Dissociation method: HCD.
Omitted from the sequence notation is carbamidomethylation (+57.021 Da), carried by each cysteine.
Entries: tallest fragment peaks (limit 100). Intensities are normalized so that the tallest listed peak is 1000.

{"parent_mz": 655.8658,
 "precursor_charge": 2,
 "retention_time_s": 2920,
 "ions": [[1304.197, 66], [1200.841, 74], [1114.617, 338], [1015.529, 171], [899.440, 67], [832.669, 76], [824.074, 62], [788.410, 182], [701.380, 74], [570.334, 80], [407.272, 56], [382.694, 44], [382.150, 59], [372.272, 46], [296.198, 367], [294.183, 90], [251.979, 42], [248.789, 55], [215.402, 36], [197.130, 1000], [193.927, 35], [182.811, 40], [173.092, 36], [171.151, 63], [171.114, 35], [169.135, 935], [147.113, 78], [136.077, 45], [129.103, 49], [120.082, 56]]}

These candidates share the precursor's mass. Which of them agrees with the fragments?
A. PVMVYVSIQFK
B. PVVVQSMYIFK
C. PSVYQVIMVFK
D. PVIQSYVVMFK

Choice B (PVVVQSMYIFK). Looking at matched b and y ions, we get 4 for A, 10 for B, 2 for C and 4 for D.

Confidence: 99%
Fragment annotation: 120.082 imm(F), 129.103 y1-H2O, 136.077 imm(Y), 147.113 y1, 169.135 a2, 197.130 b2, 294.183 y2, 296.198 b3, 382.150 internal SMY, 407.272 y3, 570.334 y4, 701.380 y5, 788.410 y6, 899.440 y7-NH3, 1015.529 y8, 1114.617 y9